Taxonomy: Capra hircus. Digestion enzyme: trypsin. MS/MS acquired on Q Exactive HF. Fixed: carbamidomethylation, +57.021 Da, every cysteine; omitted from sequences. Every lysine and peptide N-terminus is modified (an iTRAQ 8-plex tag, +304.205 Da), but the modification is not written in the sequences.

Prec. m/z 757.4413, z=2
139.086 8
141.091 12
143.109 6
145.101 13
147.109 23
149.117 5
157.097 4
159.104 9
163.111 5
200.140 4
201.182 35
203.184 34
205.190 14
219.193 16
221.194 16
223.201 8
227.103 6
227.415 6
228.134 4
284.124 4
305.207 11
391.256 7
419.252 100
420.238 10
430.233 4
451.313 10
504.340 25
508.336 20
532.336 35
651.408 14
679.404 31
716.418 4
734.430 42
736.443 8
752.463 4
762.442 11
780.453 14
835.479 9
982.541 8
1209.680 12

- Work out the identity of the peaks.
  b1 (419.25), y4 (734.43), b2 (532.34), b3 (679.40), a2 (504.34), y2 (508.34), b4 (780.45), a3 (651.41), b4-18 (762.44), y1 (451.31), y5 (835.48), y6 (982.54), a1 (391.26), PE internal (227.10), y4-18 (716.42), PEG internal (284.12)

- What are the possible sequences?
  NIFTPEGK (secure, 99%)

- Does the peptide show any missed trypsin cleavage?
  None were missed.